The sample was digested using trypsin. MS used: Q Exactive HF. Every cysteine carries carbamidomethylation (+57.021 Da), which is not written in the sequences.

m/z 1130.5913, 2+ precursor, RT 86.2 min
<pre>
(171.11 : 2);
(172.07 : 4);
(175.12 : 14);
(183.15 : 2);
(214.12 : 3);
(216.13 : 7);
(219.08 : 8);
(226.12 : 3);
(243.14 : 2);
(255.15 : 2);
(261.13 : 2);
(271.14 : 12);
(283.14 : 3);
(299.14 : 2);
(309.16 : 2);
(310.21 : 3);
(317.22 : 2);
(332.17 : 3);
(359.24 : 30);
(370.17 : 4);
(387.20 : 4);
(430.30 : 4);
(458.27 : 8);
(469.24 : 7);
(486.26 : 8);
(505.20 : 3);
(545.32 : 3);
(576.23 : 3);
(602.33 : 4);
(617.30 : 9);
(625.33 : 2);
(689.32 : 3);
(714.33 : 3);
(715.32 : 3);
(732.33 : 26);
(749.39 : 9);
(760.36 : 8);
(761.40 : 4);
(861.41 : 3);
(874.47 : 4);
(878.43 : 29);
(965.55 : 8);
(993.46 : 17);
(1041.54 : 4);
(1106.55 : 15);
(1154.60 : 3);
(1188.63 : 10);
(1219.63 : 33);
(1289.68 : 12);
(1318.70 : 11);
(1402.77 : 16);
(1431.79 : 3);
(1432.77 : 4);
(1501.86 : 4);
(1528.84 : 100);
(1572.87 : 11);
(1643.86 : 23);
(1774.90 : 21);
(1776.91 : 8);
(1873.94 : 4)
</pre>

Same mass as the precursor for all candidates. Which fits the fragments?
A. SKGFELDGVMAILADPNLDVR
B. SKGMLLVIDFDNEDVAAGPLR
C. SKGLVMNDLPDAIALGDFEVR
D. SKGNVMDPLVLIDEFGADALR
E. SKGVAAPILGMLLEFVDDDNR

The peptide is SKGNVMDPLVLIDEFGADALR (D).

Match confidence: 99%
Peak annotations: {"175.12": "y1", "359.24": "y3", "602.33": "y6", "749.39": "y7", "878.43": "y8", "993.46": "y9", "1106.55": "y10", "1219.63": "y11", "1318.70": "y12", "1431.79": "y13", "1528.84": "y14", "1643.86": "y15", "1774.90": "y16", "216.13": "b2", "387.20": "b4", "486.26": "b5", "617.30": "b6", "732.33": "b7", "1041.54": "b10", "861.41": "y8-NH3", "255.15": "b3-H2O", "370.17": "b4-NH3", "469.24": "b5-NH3", "714.33": "b7-H2O", "715.32": "b7-NH3", "458.27": "a5", "172.07": "internal GN", "214.12": "internal NV", "271.14": "internal GNV", "310.21": "internal PLV"}